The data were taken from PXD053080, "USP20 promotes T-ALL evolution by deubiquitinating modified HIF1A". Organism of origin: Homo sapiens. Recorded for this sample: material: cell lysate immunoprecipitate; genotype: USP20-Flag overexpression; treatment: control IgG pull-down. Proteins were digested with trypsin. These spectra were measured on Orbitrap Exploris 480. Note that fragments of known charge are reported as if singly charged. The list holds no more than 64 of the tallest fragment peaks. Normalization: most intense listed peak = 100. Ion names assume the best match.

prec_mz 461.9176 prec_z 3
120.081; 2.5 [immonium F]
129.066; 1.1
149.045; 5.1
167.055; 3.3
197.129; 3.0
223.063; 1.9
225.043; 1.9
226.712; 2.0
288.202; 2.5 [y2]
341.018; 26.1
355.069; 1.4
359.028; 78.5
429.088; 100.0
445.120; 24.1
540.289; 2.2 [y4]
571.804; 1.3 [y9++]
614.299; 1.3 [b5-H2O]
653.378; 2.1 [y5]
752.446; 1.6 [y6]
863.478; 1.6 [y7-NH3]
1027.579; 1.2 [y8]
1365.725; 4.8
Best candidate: QIDFQVLHDLR
Probability: 90%
Modifications: none | Elemental formula: C62H98N18O18 | Error: +0.2 ppm | Matched intensity: 6% | Bond coverage: 6 of 10 | Species: Homo sapiens | Order taken from the database: Q1-I2, F4-Q5, H8-D9, L10-R11